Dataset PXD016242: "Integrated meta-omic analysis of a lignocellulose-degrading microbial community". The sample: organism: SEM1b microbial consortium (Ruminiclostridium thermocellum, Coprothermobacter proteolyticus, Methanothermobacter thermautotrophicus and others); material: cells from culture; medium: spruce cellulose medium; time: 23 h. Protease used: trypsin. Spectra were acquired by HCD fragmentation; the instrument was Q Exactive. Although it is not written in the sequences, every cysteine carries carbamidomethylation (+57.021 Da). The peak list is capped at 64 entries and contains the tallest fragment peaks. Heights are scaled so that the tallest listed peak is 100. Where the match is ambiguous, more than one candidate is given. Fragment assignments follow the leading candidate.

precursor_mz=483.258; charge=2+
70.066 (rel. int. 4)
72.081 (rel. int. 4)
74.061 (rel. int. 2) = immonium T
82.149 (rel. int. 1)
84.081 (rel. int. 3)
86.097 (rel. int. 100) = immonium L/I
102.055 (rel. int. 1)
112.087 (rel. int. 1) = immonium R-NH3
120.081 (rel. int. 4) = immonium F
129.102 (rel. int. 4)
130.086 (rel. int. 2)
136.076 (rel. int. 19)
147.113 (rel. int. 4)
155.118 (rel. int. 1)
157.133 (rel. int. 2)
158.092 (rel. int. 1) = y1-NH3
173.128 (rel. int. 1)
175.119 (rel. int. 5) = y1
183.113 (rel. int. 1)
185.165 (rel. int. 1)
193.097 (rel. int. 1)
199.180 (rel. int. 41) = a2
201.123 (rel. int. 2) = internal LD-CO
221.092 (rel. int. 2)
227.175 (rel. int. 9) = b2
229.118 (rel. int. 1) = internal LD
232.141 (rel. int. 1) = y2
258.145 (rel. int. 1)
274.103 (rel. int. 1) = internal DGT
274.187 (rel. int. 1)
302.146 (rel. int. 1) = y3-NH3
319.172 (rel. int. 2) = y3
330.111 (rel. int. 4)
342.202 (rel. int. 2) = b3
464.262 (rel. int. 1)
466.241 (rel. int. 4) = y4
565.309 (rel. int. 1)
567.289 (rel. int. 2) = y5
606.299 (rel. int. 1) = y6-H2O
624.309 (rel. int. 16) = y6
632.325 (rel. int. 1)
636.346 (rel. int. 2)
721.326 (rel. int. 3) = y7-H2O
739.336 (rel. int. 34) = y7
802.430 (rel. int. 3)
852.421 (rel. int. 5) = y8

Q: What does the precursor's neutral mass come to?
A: 964.501 Da, where the mass equals 2 times (m/z − 1.00728).

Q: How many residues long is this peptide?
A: 9 residues in total.

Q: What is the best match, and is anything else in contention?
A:
1) LLDGTFSGR	almost certain

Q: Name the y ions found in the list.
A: y1, y2, y3, y4, y5, y6, y7 and y8.

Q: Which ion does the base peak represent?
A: It is immonium L/I at m/z 86.097: the immonium ion of leucine or isoleucine.